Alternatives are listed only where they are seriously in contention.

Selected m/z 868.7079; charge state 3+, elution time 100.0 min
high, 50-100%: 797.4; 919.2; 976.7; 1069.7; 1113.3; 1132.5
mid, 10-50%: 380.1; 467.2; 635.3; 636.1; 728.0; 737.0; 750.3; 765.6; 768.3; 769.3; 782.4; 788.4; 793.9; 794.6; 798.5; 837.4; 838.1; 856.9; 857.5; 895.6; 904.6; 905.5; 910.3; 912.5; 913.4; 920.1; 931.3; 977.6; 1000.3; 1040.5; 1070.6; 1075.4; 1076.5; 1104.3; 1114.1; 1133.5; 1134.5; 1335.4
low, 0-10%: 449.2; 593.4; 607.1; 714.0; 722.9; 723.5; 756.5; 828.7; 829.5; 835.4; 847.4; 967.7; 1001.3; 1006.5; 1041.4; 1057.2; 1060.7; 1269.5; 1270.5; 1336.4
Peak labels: 593.4 y5, 797.4 y7 +GF, 912.5 y8 +D, 1132.5 y10 +GY, 1269.5 y11 +H, 635.3 y11^2, 793.9 y14^2 +GPY, 837.4 y15^2 +S, 919.2 y16^2 +Y, 976.7 y17^2 +D, 1069.7 y18^2 +W, 1113.3 y19^2 +S, 788.4 y20^3 +H, 380.1 b3 +[-17.0265]-QMH, 467.2 b4 +S, 768.3 b6 +WD, 931.3 b7 +Y, 1335.4 b11, 737.0 b12^2 +H, 904.6 b15^2 +GYD, 1006.5 b17^2 +GF, 607.1 y16-H2O^3, 1060.7 y18-H2O^2, 449.2 b4-H2O, 750.3 b6-H2O, 1000.3 b8-H2O, 728.0 b12-H2O^2, 756.5 b13-H2O^2 or y13-H2O^2, 765.6 y13^2 or b13^2, 1075.4 y9 or b9, 769.3 b6 M+1, 798.5 y7 M+1, 1133.5 y10 M+1, 1270.5 y11 M+1, 1336.4 b11 M+1
Suggested sequence: [-17.0265]-QMHSWDYSGPYHGYDGFSIFAR - 99%
Modifications: cyclisation to pyroglutamate on the N-terminus; Monoisotopic mass: 2603.0964 Da; Share of listed intensity explained: 67%; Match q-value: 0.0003; Neutral mass: 2603.102 Da

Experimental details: enzyme=trypsin. Spectra were acquired by CID fragmentation; the instrument was LTQ Orbitrap. Fragment tolerance: 0.5 m/z.